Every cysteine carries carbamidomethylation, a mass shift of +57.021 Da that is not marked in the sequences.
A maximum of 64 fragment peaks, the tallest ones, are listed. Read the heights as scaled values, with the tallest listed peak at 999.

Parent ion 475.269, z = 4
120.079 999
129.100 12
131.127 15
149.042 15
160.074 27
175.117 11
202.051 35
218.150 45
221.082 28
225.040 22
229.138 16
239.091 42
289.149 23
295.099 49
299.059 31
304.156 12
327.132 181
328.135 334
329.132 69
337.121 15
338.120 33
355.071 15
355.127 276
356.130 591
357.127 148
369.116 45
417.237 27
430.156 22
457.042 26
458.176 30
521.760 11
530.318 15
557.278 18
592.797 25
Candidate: LVEHSEHPLAALALIER
Confidence in the match: fairly high, 90%
Modifications: none
Calculated mass: 1897.0421 Da
Share of listed intensity explained: 4%
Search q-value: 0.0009
Observed mass: 1897.047 Da
Residues the ladder does not order: L1-L9, L12-A13
Peak labels: 175.117 -> y1; 304.156 -> y2; 417.237 -> y3; 521.760 -> b9++; 530.318 -> y4; 557.278 -> b10++; 592.797 -> b11++

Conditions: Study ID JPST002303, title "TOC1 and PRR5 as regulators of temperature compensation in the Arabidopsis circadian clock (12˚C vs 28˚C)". In terms of species, the sample is from Arabidopsis thaliana. Proteolysis: trypsin. The spectra come from Orbitrap Exploris 480, and fragmentation was by HCD.